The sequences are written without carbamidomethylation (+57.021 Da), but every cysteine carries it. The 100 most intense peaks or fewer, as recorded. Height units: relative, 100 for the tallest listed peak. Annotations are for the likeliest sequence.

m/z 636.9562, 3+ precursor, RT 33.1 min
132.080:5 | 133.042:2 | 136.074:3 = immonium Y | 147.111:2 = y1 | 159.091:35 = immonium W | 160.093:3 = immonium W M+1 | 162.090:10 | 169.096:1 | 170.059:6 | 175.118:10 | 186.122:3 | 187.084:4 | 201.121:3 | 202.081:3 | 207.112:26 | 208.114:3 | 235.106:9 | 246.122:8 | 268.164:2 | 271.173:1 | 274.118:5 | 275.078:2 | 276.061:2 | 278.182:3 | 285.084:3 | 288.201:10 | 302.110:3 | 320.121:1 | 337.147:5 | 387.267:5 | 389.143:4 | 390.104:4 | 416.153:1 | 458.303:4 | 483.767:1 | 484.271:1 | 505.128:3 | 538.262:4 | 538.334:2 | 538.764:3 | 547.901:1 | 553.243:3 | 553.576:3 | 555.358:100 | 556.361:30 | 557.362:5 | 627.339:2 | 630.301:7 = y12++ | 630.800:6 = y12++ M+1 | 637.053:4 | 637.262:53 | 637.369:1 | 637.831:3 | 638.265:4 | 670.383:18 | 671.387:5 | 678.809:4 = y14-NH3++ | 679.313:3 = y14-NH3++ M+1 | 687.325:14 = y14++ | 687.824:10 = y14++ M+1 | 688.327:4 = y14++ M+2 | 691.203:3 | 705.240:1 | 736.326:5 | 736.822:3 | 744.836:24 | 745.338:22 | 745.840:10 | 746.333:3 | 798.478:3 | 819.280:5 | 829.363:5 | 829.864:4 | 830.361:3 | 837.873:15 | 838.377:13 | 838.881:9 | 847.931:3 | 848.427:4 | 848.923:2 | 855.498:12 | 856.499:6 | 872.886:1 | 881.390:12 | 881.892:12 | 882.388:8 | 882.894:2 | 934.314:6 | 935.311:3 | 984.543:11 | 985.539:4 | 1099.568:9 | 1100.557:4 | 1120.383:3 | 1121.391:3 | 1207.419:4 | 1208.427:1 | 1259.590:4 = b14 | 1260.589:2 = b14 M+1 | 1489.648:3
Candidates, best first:
#1 TSYSPGGQGAGAQPEMWGK (0.90)
PTMs: none; Theoretical neutral mass: 1907.8472 Da; Precursor mass error: -0.2 ppm; Explained intensity: 13%; Bonds covered: 4 of 18; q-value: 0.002; Source protein: Prickle-like protein 2 (PRICKLE2, Q7Z3G6); Position in protein: 426-444; Taxon: Homo sapiens; Precursor neutral mass: 1907.847 Da; Residues whose order the peaks leave open: T1-P5, Q8-P14, E15-G18

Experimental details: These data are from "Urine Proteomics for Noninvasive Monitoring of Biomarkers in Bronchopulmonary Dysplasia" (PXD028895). Species of origin: Homo sapiens. Sample details: material: urine; time: within 72 hours of birth; extract: MStern Blotting tryptic digest. Peptides were generated by digestion with trypsin. Acquisition: HCD on Q Exactive.